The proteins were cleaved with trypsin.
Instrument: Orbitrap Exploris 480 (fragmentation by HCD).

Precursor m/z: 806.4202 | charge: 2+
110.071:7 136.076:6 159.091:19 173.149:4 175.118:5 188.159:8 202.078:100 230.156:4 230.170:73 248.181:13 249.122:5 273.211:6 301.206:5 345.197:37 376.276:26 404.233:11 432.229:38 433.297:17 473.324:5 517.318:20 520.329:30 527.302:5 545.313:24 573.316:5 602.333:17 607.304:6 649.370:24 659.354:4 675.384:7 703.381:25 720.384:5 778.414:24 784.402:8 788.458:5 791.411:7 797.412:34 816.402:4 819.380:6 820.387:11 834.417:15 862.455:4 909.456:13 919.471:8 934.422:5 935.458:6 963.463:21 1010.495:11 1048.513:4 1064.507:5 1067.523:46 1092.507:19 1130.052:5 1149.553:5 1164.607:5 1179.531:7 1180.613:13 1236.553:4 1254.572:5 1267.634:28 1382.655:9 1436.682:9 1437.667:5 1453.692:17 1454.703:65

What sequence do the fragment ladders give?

The neutral mass of the precursor (m/z 806.4202, 2+) is 1610.826 Da.

y ions in order from the C-terminus, measured from water plus a proton (19.018):
y1 376.276: +357.258 = K(+229.16)
y2 433.297: +57.021 = G
y3 520.329: +87.032 = S
y4 649.370: +129.041 = perhaps E
y5 778.414: +129.044 = E
y6 909.456: +131.042 = M
y7 1010.495: +101.039 = T
y8 1067.523: +57.028 = G
y9 1180.613: +113.090 = L/I
y10 1267.634: +87.021 = S
From the final y ion to the full peptide (MH+): 344.20 = D with the terminal +229.16

The b-ion series, read from the N-terminus, with a start of 1.007 (one proton):
b1 345.197: +344.190 = D with the terminal +229.16
b2 432.229: +87.032 = S
b3 545.313: +113.084 = L/I
b4 602.333: +57.020 = G
b5 703.381: +101.048 = T
b6 834.417: +131.036 = M
b7 963.463: +129.046 = E
b8 1092.507: +129.044 = perhaps E
b9 1179.531: +87.024 = S
b10 1236.553: +57.022 = G
From the end of the b ladder to the whole peptide (MH+, less water): 357.27 = K(+229.16)

These steps get as far as (tmt)-DSLGTME<129.044>SGK(tmt), leaving the gaps open. L stands for leucine or isoleucine, which have the same mass.

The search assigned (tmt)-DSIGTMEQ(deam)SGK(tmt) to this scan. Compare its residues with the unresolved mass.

129.044 Da is Q(deam), whose residues add up to 129.043.
Peptide mass: 1610.823 Da (calculated).

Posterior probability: 99%
Interpreted peaks: 376.276 = y1; 433.297 = y2; 520.329 = y3; 649.370 = y4; 778.414 = y5; 909.456 = y6; 1010.495 = y7; 1067.523 = y8; 1180.613 = y9; 1267.634 = y10; 345.197 = b1; 432.229 = b2; 545.313 = b3; 602.333 = b4; 703.381 = b5; 834.417 = b6; 963.463 = b7; 1092.507 = b8; 1179.531 = b9; 1236.553 = b10; 527.302 = b3-H2O; 404.233 = a2; 517.318 = a3; 675.384 = a5; 1064.507 = a8; 797.412 = p-H2O^2+; 230.170 = cleaved tag